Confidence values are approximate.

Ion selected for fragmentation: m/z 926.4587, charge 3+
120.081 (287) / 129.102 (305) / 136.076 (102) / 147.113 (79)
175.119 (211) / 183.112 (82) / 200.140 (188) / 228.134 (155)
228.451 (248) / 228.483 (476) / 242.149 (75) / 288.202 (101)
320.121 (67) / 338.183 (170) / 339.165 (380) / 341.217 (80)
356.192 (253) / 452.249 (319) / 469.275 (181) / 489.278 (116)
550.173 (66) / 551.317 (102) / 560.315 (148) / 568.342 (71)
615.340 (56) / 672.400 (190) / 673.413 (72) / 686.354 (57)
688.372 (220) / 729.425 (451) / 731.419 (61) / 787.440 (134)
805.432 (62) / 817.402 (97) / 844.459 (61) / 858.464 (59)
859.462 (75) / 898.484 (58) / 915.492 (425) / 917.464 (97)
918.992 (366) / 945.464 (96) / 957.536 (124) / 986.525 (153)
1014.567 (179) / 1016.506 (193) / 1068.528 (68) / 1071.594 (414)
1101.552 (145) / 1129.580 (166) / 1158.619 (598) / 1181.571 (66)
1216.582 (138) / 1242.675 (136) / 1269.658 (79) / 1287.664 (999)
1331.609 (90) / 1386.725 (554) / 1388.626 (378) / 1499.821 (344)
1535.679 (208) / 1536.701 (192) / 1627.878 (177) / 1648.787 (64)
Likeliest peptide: AKTGGTVSDQALLFGDDDAGEGPSSLIR
ID confidence: 0.99
Chemical formula: C117H189N33O45
Precursor error: +1.0 ppm
Share of listed intensity explained: 33%
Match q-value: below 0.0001
Protein: ATP-dependent RNA helicase DDX24 (DDX24, Q9GZR7)
Protein positions: 319-346
Species: Homo sapiens
Measured neutral mass: 2776.354 Da
Assigned peaks: 729.425 is y7 | 915.492 is y9 | 1388.626 is y14 | 120.081 is immonium F | 175.119 is y1 | 1535.679 is y15 | 1016.506 is b11 | 672.400 is y6 | 200.140 is b2 | 1129.580 is b12 | 986.525 is y10 | 1101.552 is y11 | 1216.582 is y12 | 1242.675 is b13 | 288.202 is y2 | 917.464 is a10 | 817.402 is b9 | 945.464 is b10 | 1331.609 is y13 | 183.112 is b2-NH3 | 320.121 is int. FGD | 1648.787 is y16 | 858.464 is y8 | 686.354 is b14-H2O 2+ | 615.340 is b7

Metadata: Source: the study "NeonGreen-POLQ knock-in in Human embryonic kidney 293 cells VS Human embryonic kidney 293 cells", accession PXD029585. The material is from Homo sapiens. Sample conditions: strain: HEK-293T; material: nuclear extract; extract: mNeonGreen-Trap immunoprecipitation. Proteins were proteolysed with trypsin. Mass spectrometer Orbitrap Exploris 480, fragmentation HCD.